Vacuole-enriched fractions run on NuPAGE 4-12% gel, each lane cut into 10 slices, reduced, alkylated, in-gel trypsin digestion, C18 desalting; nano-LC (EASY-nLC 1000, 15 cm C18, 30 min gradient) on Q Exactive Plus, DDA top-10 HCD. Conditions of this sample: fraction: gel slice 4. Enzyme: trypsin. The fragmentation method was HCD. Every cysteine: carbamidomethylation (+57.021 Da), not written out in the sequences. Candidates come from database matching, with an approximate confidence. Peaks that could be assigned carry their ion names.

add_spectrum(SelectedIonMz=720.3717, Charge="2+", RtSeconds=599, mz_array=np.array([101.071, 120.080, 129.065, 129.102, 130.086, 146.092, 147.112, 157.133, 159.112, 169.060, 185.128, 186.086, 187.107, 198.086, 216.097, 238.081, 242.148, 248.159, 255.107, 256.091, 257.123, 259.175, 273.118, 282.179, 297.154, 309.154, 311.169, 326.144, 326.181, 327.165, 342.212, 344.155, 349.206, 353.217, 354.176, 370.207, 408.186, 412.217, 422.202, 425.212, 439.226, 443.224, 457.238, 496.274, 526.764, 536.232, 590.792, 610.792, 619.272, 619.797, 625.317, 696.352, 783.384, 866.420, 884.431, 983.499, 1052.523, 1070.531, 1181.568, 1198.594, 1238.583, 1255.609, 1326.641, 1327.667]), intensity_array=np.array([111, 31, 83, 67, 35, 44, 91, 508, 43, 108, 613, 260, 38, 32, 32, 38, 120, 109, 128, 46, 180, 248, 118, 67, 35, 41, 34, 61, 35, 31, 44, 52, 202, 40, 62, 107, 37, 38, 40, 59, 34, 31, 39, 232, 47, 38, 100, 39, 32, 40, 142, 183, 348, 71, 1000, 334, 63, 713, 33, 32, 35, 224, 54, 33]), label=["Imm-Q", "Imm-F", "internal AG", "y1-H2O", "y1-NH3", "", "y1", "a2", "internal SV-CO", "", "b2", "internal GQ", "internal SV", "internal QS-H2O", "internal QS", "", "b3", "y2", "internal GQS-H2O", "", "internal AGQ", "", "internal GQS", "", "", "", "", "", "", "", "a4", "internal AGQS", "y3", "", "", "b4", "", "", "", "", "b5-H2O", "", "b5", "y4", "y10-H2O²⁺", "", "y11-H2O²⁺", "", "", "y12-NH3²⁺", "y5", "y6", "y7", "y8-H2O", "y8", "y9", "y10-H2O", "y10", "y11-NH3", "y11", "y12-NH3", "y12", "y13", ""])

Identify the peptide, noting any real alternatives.
LAGQSVTSAEFTTK, 0.99

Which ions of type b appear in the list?
b2, b3, b4 and b5.

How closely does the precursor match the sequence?
The calculated m/z is 720.3725, so the error is -1.1 ppm.